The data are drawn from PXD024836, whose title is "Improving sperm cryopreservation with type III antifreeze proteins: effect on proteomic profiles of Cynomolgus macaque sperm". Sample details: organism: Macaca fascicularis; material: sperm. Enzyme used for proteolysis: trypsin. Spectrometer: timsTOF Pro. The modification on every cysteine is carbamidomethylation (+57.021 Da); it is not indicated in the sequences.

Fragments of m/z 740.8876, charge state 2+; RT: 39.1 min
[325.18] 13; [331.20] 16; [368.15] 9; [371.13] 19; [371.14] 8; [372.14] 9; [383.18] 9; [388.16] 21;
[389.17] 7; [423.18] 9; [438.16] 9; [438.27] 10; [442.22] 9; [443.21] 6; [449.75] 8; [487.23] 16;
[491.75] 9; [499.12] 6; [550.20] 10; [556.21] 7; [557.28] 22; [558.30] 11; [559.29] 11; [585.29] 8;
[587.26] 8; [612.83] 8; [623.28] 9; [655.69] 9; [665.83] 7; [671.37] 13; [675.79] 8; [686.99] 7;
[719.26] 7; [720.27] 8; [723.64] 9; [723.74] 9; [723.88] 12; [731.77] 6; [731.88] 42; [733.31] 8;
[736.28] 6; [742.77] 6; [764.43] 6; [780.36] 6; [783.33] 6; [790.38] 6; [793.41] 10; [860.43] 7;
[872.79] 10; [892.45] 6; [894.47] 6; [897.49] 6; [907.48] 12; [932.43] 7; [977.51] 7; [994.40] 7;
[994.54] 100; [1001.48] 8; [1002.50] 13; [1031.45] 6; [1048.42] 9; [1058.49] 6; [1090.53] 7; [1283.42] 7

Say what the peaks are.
{"557.28": "y5", "897.49": "y8", "994.54": "y9", "612.83": "y11(2+)", "388.16": "b3", "443.21": "y4-17", "977.51": "y9-17", "371.13": "b3-17", "731.88": "parent-18(2+)", "325.18": "internal PVQ"}

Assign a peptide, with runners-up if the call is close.
QQMVPVQLPEPSK
How sure: 0.99

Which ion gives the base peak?
What appears at m/z 994.54 is y9, namely the last 9 residues (PVQLPEPSK), charge 1+.

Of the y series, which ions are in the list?
y5, y8, y9 and y11.

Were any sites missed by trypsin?
There are none.